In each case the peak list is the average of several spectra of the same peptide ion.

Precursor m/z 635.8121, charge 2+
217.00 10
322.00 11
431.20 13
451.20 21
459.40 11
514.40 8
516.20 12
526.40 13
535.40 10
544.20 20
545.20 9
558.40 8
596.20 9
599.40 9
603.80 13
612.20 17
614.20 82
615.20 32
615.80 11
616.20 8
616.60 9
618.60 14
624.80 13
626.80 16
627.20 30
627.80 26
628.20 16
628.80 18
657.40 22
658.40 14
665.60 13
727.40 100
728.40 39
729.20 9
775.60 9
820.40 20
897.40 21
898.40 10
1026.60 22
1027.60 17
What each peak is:
mz,ion
322.00,y2 +M[+15.9949]R
451.20,y3 +E
614.20,y4 +Y
727.40,y5 +L
897.40,y7 +GI
1026.60,y8 +E
431.20,b4
544.20,b5 +I
657.40,b6 +L
820.40,b7 +Y
596.20,y4-H2O
526.40,b5-H2O
217.00,a2
626.80,parent-H2O 2+
545.20,b5 iso1
615.20,y4 iso1
728.40,y5 iso1
898.40,y7 iso1
1027.60,y8 iso1
Possible identities:
1. MIEGILYEM[+15.9949]R, 99%
Calculated monoisotopic mass: 1269.6097 Da | Matched intensity: 64% | Bond coverage: 7 of 9 | Residues the ladder does not order: M1-I2, M9-R10

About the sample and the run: Biological source: Danio rerio. Ion dissociation was performed by CID. Fragments were measured at unit resolution, so match them within 0.5 m/z.